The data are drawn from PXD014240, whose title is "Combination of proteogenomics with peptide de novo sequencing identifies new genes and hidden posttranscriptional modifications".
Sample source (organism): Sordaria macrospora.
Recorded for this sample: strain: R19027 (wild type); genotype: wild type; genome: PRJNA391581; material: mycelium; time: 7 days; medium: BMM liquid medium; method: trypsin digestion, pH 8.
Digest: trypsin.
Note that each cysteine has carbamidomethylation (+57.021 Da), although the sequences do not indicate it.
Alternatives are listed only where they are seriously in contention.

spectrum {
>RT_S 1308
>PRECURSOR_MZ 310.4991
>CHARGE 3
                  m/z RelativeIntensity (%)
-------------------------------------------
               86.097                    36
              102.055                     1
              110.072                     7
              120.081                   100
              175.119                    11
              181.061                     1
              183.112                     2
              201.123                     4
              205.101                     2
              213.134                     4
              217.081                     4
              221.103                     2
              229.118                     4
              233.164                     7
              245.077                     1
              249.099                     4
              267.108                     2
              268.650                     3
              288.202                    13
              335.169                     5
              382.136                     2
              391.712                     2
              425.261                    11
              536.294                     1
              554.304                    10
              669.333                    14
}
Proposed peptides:
1. FLDEHLR (confidence 0.99)
Modified residues: none
Elemental formula: C42H64N12O12
Share of listed intensity explained: 97%
Bond coverage: 6 of 6
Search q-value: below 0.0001
Protein match: Protein-serine/threonine kinase (SMACR_01802, A0A8S9A082)
Protein's organism: Sordaria macrospora
Assignments: 86.097 -> Imm-L/I; 102.055 -> Imm-E; 110.072 -> Imm-H; 120.081 -> Imm-F; 175.119 -> y1; 201.123 -> internal LD-CO; 213.134 -> y3 2+; 217.081 -> internal DE-CO; 229.118 -> internal LD; 233.164 -> a2; 245.077 -> internal DE; 249.099 -> internal EH-H2O; 267.108 -> internal EH; 268.650 -> y4-H2O 2+; 288.202 -> y2; 335.169 -> y5 2+; 382.136 -> internal DEH; 391.712 -> y6 2+; 425.261 -> y3; 536.294 -> y4-H2O; 554.304 -> y4; 669.333 -> y5